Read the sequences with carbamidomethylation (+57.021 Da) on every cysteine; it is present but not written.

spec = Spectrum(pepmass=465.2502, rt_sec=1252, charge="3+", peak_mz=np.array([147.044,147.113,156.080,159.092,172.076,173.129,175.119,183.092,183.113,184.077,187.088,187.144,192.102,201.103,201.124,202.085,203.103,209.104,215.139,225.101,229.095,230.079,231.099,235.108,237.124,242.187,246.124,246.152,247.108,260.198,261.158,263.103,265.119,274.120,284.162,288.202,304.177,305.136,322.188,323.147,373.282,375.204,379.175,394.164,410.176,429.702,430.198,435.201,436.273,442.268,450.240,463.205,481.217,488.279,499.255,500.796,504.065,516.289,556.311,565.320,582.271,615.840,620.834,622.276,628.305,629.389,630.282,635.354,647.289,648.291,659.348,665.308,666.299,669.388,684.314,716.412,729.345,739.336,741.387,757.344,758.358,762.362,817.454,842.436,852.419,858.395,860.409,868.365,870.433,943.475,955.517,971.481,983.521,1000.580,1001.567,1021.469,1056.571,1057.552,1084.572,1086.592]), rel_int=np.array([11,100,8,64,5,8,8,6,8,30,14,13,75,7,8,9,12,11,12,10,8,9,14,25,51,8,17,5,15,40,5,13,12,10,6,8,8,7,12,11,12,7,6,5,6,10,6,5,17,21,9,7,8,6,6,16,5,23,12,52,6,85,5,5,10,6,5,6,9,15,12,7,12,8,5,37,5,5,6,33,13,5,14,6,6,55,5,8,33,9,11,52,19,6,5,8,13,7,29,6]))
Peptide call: YTEENRVEIIK
Reliability: 0.99
PTMs: none; Elemental formula: C61H100N16O21; Monoisotopic mass: 1392.7249 Da; Mass error: +2.8 ppm; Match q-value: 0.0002; Precursor neutral mass: 1392.729 Da
Peaks accounted for: 147.113 [y1], 187.144 [y3^2], 237.124 [a2], 242.187 [y2-H2O], 247.108 [b2-H2O], 260.198 [y2], 265.119 [b2], 373.282 [y3], 394.164 [b3], 436.273 [y7^2], 500.796 [y8^2], 556.311 [y9-H2O^2], 565.320 [y9^2], 615.840 [y10^2], 1000.580 [y8], 1021.469 [b8]

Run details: Proteolysis was carried out with trypsin. Tandem mass spectra were obtained by HCD.